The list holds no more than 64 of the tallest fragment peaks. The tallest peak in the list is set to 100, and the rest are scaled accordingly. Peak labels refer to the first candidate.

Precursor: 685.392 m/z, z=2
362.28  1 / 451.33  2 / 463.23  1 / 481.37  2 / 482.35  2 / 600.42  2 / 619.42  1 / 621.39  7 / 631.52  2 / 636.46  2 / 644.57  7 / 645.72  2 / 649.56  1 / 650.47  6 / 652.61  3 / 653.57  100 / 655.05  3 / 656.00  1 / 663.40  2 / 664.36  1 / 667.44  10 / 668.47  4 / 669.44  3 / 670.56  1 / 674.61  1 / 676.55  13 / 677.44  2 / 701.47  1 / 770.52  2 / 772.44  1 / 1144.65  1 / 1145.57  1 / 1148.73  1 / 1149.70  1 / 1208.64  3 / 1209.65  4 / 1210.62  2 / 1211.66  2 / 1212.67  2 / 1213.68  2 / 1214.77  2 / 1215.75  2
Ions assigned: b3 = 600.42; y3-NH3 = 652.61; p-H2O 2+ = 676.55
Peptide matches:
  [TMTpro]-GTHTAM[Oxidation]K[TMTpro], probability 90%
Mods: a TMTpro tag on the N-terminus, oxidation on M6 and a TMTpro tag on K7
Explained intensity: 8%
Cleavages seen: 1 of 6
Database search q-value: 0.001
Protein match: Electron transfer flavoprotein-ubiquinone oxidoreductase, mitochondrial (Etfdh, Q6UPE1)
Precursor neutral mass: 1368.769 Da

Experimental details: Sample from Rattus norvegicus. Conditions of this sample: material: neurointermediate lobe of pituitary; strain: Sprague Dawley; fraction: 12. Enzyme: trypsin. Mass spectrometer: Orbitrap Fusion Lumos. Fragmentation method: CID. Fragment masses are of low resolution, good to about 0.5 m/z.